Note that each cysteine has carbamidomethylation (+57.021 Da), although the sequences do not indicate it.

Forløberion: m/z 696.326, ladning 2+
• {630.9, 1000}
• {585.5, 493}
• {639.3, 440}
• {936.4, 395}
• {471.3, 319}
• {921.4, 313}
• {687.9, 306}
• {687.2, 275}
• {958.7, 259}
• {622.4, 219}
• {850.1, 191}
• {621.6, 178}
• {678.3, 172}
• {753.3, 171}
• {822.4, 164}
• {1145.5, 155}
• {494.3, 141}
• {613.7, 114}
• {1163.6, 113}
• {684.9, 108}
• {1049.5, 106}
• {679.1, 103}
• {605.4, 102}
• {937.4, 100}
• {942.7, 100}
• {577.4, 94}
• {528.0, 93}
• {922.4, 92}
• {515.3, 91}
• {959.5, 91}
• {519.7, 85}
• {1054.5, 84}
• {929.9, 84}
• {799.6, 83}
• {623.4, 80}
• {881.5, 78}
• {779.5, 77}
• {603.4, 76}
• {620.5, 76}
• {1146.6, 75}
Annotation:
y4	471.3
b11++	630.9
y6	639.3
prec-H2O++	687.2
b6	753.3
a7	822.4
b8	921.4
b8 M+1	922.4
Best match: HTCPPCPAPELL
How sure: 90%
Theoretical neutral mass: 1390.6373 Da | Intensity explained: 38% | Backbone bonds with an ion: 3 of 11 | Precursor neutral mass: 1390.637 Da | Order not fixed by the main ion series: H1-C6, P7-A8, P9-L11

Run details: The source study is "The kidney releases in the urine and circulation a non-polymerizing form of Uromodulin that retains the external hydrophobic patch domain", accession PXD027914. The material is from Homo sapiens. Sample details: method: Orbitrap Fusion Lumos, chymotrypsin digest, CID. Protease used: chymotrypsin. Spectra were acquired by CID fragmentation. Expect fragment mass errors of up to 0.5 m/z.